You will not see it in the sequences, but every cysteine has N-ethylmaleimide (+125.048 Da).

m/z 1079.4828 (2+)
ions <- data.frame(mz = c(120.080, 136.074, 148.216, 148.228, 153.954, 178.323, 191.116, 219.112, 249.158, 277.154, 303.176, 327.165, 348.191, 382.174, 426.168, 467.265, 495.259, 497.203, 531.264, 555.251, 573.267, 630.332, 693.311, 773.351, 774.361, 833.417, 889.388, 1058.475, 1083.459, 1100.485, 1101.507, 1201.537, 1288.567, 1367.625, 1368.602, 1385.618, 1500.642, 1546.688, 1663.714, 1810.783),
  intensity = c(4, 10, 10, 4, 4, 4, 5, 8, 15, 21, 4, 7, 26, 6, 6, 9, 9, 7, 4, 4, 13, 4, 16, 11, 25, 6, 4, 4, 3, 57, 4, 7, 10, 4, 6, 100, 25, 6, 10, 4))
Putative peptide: YLAFYDPSTPNN(deam)GWNNQR
Est. probability: 99%
Modifications: deamidation on N12 | Calculated monoisotopic mass: 2156.9552 Da | Error: -1.9 ppm | Matched intensity: 86% | Bond coverage: 12 of 17
Identified fragments:
120.080,imm F
136.074,imm Y
191.116,int AF-CO
219.112,int AF
249.158,a2
277.154,b2
303.176,y2
348.191,b3
382.174,int AFY
426.168,int FYD
467.265,a4
495.259,b4
497.203,int AFYD
531.264,y4
693.311,y12(2+)
773.351,b6
774.361,y6
889.388,y7
1058.475,b9
1083.459,y9-NH3
1100.485,y9
1201.537,y10
1288.567,y11
1368.602,y12-NH3
1385.618,y12
1500.642,y13
1663.714,y14
1810.783,y15

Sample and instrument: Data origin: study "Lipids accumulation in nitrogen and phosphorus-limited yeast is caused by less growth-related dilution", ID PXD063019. Organisms in this study: Yarrowia lipolytica and Rhodotorula toruloides. Recorded for this sample: strain: IFO0880; material: cells; method: label-free data-dependent acquisition, Orbitrap Fusion Lumos. Enzymatic digestion was performed using trypsin. Frag. method: HCD.